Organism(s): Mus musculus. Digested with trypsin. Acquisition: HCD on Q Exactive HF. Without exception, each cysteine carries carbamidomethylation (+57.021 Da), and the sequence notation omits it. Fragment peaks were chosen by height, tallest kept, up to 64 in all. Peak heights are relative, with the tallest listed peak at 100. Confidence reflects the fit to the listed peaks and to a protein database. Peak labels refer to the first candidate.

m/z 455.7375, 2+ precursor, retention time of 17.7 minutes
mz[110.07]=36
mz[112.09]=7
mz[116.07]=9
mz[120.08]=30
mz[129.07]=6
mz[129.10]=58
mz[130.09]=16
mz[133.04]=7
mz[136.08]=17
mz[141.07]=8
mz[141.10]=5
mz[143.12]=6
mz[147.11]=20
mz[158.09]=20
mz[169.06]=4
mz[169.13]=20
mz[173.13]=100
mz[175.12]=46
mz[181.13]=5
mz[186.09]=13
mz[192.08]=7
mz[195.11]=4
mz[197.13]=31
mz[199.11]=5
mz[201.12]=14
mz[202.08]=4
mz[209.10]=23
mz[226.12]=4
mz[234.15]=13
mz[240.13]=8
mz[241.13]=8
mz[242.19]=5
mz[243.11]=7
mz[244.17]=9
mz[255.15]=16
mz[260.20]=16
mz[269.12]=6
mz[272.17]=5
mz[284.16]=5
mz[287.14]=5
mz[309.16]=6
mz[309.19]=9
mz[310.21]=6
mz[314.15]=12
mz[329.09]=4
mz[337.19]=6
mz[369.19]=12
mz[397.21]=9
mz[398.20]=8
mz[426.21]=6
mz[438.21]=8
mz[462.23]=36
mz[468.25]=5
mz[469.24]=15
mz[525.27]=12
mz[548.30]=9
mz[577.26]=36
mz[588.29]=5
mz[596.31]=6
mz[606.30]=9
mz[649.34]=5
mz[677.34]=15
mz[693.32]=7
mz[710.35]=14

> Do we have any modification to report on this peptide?
No modification to report.

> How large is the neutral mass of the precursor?
The m/z less the proton mass (1.00728), all multiplied by 2, is 909.460 Da.

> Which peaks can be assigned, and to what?
y1 +K: 147.11
y2 +S: 234.15
y3 +Y: 397.21
y4 +A: 468.25
y5 +G: 525.27
y6 +A: 596.31
y7 +N: 710.35
b2 +SL: 201.12
y1-H2O: 129.10
y1-NH3: 130.09
y7-NH3: 693.32
a2: 173.13
internal NAG: 243.11
internal NAGA: 314.15
immonium Y: 136.08

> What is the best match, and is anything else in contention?
SLNAGAYSK
Confidence in the match: 0.99

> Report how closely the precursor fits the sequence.
Taking 455.7351 as the calculated m/z, the error equals +5.3 ppm.

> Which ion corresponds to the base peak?
Identity of m/z 173.13: a2 - the first 2 residues (SL), charge 1+, minus CO.

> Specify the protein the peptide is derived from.
Palmitoyl-protein thioesterase 1 (Ppt1, O88531), residues 166 to 174.